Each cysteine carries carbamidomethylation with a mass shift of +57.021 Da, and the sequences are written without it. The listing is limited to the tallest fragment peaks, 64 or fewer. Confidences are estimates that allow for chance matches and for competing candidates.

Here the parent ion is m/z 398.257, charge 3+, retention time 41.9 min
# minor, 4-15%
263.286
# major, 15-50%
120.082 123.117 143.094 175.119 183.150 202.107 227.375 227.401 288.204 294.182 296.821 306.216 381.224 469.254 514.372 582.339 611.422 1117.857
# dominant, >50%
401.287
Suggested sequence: LFHALPILLR
Probability correct: 99%
Not ruled out: none
Mods: none; Chemical formula: C59H97N15O11; Calculated mass: 1191.7492 Da; Explained intensity: 54%; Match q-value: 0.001; Species: Escherichia coli; Observed mass: 1191.749 Da; Stretches of unproven order: L1-A4
Peak labels:
* 120.082 = immonium F
* 175.119 = y1
* 288.204 = y2
* 306.216 = y5²⁺
* 401.287 = y3
* 469.254 = b4
* 514.372 = y4
* 582.339 = b5
* 611.422 = y5

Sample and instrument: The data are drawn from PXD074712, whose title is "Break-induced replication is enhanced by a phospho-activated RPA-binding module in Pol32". Organisms in this study: Escherichia coli and Saccharomyces cerevisiae. enzyme=trypsin. Note that the data were acquired on Orbitrap Exploris 480 with HCD fragmentation.